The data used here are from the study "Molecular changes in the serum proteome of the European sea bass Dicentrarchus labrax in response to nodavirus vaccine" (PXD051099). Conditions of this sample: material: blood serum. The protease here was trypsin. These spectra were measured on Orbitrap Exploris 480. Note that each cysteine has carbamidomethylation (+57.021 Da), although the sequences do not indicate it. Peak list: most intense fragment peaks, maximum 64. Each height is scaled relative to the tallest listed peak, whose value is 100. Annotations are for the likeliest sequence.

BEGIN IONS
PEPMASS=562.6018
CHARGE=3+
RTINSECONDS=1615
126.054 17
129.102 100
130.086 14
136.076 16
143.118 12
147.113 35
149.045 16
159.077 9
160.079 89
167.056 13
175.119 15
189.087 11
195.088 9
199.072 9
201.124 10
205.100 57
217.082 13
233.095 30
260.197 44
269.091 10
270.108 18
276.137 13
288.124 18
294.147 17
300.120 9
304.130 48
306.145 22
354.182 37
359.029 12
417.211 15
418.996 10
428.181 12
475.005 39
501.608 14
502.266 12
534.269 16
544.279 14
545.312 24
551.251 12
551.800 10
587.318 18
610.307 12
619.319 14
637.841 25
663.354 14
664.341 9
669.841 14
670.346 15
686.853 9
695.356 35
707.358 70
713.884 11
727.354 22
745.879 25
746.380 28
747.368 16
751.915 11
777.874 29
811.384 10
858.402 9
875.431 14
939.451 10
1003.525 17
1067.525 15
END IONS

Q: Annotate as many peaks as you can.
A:
y1	147.11
y2	294.15
y4	551.25
y5	664.34
y8	1067.53
y8^2	534.27
y10^2	619.32
y11^2	669.84
y12^2	727.35
y13^2	777.87
b2	233.10
b7	747.37
b8	875.43
y1-H2O	129.10
y1-NH3	130.09
y2-H2O	276.14
y8-CH4SO	1003.53
y8-CH4SO^2	502.27
y10-CH4SO^2	587.32
y10-H2O^2	610.31
y11-CH4SO^2	637.84
y12-CH4SO^2	695.36
y13-CH4SO^2	745.88
b8-NH3	858.40
a2	205.10
y11^2 isotope	670.35
y13-CH4SO^2 isotope	746.38

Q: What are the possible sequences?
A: MTDTAVKQM(ox)IEQM(ox)K
Certainty: almost certain, 99%

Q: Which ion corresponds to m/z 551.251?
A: m/z 551.251, ion y4, the last 4 residues (EQMK), charge 1+.

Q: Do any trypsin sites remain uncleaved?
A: 1, located after K7.

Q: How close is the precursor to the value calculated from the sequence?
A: Computed m/z 562.6017, giving +0.1 ppm error.

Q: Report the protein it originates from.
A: Serpin peptidase inhibitor, clade G (C1 inhibitor), member 1 (serping1, A0A8C4IUI1), residues 474 to 487.